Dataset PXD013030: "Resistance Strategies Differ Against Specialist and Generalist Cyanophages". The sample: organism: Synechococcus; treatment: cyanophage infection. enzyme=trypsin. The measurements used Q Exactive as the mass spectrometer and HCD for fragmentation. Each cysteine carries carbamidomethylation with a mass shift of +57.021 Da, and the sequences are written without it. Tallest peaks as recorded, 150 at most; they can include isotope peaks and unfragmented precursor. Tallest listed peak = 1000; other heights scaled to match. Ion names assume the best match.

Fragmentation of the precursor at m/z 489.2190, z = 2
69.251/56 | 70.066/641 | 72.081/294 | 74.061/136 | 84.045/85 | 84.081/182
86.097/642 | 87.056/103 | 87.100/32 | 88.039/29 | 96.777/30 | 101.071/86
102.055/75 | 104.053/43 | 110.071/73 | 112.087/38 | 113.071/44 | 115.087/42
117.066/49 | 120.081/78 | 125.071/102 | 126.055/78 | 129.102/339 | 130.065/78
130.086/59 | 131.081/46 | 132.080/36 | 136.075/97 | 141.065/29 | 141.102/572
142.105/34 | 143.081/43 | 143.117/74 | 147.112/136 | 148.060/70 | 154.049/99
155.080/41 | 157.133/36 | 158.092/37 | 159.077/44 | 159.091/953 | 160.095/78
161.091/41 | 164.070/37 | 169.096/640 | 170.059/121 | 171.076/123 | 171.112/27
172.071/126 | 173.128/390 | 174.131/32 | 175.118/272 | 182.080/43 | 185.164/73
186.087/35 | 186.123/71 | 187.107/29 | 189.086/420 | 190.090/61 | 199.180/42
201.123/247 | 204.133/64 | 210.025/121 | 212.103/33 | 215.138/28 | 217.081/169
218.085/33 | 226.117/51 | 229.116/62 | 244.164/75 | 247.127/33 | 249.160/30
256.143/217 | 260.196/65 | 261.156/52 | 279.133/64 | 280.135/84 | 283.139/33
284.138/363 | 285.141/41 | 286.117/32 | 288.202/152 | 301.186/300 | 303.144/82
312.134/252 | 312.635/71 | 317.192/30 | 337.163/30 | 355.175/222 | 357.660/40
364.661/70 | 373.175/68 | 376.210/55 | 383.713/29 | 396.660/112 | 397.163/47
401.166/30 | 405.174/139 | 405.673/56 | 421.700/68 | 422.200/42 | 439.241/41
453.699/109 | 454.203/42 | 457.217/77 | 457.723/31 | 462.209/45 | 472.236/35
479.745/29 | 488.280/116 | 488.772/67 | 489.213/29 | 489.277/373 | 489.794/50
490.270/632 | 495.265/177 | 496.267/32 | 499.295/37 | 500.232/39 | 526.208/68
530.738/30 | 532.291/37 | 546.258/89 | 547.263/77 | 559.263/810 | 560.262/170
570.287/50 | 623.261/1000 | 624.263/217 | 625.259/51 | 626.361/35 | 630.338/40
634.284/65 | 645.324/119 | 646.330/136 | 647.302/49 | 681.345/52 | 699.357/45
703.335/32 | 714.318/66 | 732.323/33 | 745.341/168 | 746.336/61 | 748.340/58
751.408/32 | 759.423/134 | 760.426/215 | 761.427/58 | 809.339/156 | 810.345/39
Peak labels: y1 +R (175.12); y4 +GM(+15.99)M(+15.99) (526.21); y5 +P (623.26); y5^2 (312.13); y6 +W (809.34); y6^2 (405.17); y7^2 +P (453.70); b2 +AP (169.10); b3 +W (355.18); y1-NH3 (158.09); y4-CH4SO (462.21); y5-CH4SO (559.26); y5-CH4SO^2 (280.14); y6-CH4SO (745.34); y6-CH4SO^2 (373.18); y6-NH3^2 (396.66); y7-CH4SO^2 (421.70); b3-H2O (337.16); a2 (141.10); prec-CH4SO^2 (457.22); Imm-P (70.07); Imm-M (104.05); Imm-R-NH3 (112.09); Imm-W (159.09); a2 iso1 (142.11); Imm-W iso1 (160.10); y5^2 iso1 (312.64); y6-NH3^2 iso1 (397.16); y6^2 iso1 (405.67); y7-CH4SO^2 iso1 (422.20); y7^2 iso1 (454.20); prec-CH4SO^2 iso1 (457.72); y5-CH4SO iso1 (560.26); y5 iso1 (624.26); y6 iso1 (810.35)
Match: APWPGM(+15.99)M(+15.99)R (probable, 95%)
Modifications: oxidation on M6 and oxidation on M7
Calculated monoisotopic mass: 976.4259 Da
Share of listed intensity explained: 40%
Bond coverage: 5 of 7
Residues the ladder does not order: G5-M7